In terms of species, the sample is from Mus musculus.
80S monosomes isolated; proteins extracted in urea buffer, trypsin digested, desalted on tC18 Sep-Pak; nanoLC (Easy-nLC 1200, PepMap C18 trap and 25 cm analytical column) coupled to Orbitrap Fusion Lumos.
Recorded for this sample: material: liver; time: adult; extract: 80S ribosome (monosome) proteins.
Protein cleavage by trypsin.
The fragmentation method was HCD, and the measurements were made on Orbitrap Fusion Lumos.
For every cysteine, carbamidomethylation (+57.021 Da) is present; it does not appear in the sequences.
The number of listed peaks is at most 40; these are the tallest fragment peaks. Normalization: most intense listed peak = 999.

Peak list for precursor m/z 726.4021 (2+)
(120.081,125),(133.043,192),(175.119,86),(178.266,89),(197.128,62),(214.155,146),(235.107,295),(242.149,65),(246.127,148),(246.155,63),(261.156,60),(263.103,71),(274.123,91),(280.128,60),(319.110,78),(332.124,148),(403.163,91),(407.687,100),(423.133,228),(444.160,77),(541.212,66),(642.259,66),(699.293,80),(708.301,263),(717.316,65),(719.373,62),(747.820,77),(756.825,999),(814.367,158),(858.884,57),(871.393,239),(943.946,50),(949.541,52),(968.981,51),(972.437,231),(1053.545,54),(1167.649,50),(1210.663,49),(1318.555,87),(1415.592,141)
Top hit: QIFNGTFVK[+43.0058]LNK (confidence 30%)
Neutral mass: 1450.790 Da
Annotation:
  120.08 immonium F
  214.16 a2
  242.15 b2
  261.16 y2
  949.54 y8
  1210.66 y10